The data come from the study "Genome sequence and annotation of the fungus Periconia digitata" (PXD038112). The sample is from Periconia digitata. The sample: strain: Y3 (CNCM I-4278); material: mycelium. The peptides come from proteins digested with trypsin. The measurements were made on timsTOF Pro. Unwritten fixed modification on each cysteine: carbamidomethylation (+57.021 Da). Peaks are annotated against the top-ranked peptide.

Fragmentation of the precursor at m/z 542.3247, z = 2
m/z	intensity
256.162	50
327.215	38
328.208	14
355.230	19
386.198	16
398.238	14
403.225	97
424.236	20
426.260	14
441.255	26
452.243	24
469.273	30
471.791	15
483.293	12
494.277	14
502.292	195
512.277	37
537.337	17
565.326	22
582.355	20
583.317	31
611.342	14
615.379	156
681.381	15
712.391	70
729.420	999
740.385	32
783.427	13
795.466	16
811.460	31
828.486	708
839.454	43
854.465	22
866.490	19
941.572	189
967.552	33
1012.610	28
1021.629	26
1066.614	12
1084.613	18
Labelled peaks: 403.225 is y4, 502.292 is y5, 615.379 is y6, 729.420 is y7, 828.486 is y8, 941.572 is y9, 1012.610 is y10, 256.162 is b3, 355.230 is b4, 469.273 is b5, 582.355 is b6, 795.466 is b8, 866.490 is b9, 386.198 is y4-NH3, 712.391 is y7-NH3, 811.460 is y8-NH3, 452.243 is b5-NH3, 565.326 is b6-NH3, 398.238 is ALVN internal
Ranking:
* AALVNLVNAAK, probability 99%
Molecular formula: C48H86N14O14
Calculated monoisotopic mass: 1082.6448 Da
Mass error: -9.2 ppm
Intensity explained: 85%
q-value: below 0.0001
Protein: 5-methyltetrahydropteroyltriglutamate--homocysteine S-methyltransferase (PDIGIT_LOCUS11456, A0A9W4XNT2)
Position in protein: 748-758
Species: Periconia digitata
Observed mass: 1082.635 Da